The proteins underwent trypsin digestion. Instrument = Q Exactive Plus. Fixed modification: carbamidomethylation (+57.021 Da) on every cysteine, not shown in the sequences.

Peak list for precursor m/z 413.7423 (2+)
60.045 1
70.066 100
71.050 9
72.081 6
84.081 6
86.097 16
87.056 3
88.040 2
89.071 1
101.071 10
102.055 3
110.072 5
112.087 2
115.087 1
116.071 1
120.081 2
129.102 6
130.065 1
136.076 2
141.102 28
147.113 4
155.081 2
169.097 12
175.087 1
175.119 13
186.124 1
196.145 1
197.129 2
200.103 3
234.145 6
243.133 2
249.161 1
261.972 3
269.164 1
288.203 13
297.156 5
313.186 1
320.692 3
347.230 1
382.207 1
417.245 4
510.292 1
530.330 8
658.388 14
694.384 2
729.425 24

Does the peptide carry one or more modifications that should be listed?
No, none to report.

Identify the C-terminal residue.
It is arginine (R).

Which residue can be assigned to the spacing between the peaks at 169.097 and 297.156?
With a residue mass of 128.059, glutamine (Q) matches the gap of 128.059.

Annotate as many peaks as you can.
70.066 [immonium P], 141.102 [a2], 729.425 [y6], 86.097 [immonium L/I], 658.388 [y5], 288.203 [y2], 175.119 [y1], 169.097 [b2], 101.071 [immonium Q], 530.330 [y4], 297.156 [b3], 417.245 [y3], 200.103 [AQ internal], 320.692 [y5-18^2+], 102.055 [immonium E], 243.133 [LE internal], 112.087 [immonium R-17], 313.186 [AQL internal], 269.164 [a3]

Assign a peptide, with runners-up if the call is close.
PAQLELR
How sure: confident

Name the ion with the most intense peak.
The peak at m/z 70.066 comes from immonium P, that is, the immonium ion of proline.

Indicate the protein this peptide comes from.
Pyridoxal kinase (A0A8C0RTY0), residues 519 to 525; it is shared, with other genes numbering 5.